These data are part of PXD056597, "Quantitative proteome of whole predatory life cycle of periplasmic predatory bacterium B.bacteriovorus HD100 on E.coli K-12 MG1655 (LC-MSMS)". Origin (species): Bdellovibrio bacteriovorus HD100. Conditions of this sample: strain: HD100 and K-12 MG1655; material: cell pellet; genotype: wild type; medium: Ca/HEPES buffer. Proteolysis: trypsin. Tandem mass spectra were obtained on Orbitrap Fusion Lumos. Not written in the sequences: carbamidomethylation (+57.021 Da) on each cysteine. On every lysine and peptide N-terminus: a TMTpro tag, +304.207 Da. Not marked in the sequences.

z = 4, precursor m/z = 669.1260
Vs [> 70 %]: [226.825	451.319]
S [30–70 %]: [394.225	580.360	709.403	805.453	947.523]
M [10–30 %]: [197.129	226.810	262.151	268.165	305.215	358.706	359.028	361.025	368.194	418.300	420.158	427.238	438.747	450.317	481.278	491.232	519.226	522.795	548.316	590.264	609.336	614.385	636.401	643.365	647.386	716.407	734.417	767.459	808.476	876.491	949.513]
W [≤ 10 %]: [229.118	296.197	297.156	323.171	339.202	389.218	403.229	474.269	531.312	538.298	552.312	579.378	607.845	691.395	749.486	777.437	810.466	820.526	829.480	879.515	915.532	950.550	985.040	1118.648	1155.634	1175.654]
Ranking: {"WGVSAAAPVAAAAAGPAAAVEEK": "secure, 99%"}
Modifications: only the fixed ones | Monoisotopic mass: 2672.4783 Da | Mass error: -1.3 ppm | Bonds covered: 14 of 22 | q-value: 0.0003 | From protein: Large ribosomal subunit protein bL12 (rplL, Q6MJ06) | Location: 31-53 | Species: Bdellovibrio bacteriovorus | Neutral mass: 2672.475 Da
Labelled peaks: int(APV) (268.17), int(AAGP) (297.16), cleaved tag (305.22), int(AAPV) (339.20), y1 (451.32), int(PVAAAA) (481.28), b2 (548.32), y2 (580.36), b3 (647.39), y3-H2O (691.40), y3 (709.40), b4-H2O (716.41), b4 (734.42), b5 (805.45), y4 (808.48), b6 (876.49), y5 (879.52), b7 (947.52), y6 (950.55), y8 (1118.65), y9 (1175.65)